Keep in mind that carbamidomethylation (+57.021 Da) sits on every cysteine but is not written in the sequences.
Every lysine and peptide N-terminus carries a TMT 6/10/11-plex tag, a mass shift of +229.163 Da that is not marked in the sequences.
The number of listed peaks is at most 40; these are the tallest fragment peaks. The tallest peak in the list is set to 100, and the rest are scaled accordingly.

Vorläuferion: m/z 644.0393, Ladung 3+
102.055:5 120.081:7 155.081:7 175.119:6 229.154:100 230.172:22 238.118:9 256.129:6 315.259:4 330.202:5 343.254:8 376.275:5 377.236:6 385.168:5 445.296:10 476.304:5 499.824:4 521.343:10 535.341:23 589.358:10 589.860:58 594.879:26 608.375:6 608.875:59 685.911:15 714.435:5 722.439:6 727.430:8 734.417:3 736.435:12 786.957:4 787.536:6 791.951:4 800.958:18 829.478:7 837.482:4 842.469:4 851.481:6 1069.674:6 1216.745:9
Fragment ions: 229.154 [y2], 330.202 [y3], 343.254 [b1], 787.536 [b3], 499.824 [b6++], 1069.674 [b7], 535.341 [b7++], 1216.745 [b8], 608.875 [b8++], 685.911 [b10++], 736.435 [b11++], 800.958 [b12++], 851.481 [b13++], 727.430 [b11-H2O++], 791.951 [b12-H2O++], 842.469 [b13-H2O++], 315.259 [a1], 155.081 [internal PG], 238.118 [internal PGT-H2O], 256.129 [internal PGT], 385.168 [internal PGTE], 445.296 [internal SK], 102.055 [imm E], 120.081 [imm F], 230.172 [cleaved tag]
First choice: ISKPGGAFPGTETPL, probability 99%
Modified residues: only the fixed ones
Molecular formula: C83[13C]8H146N18[15N]2O25
Theoretical neutral mass: 1929.0977 Da
Share of listed intensity explained: 69%
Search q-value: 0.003
Stretches of unproven order: S2-K3, P4-G6, P9-G10, P14-L15

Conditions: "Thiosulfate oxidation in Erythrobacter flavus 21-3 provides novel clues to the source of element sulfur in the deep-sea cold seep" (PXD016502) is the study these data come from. Material from Qipengyuania flava was analysed. Experimental condition: strain: 21-3; genome: CP032228; material: cells; genotype: wild type; medium: 2216E marine broth in artificial seawater. Proteolysis: trypsin. Tandem mass spectra were obtained on Q Exactive Plus by means of HCD fragmentation.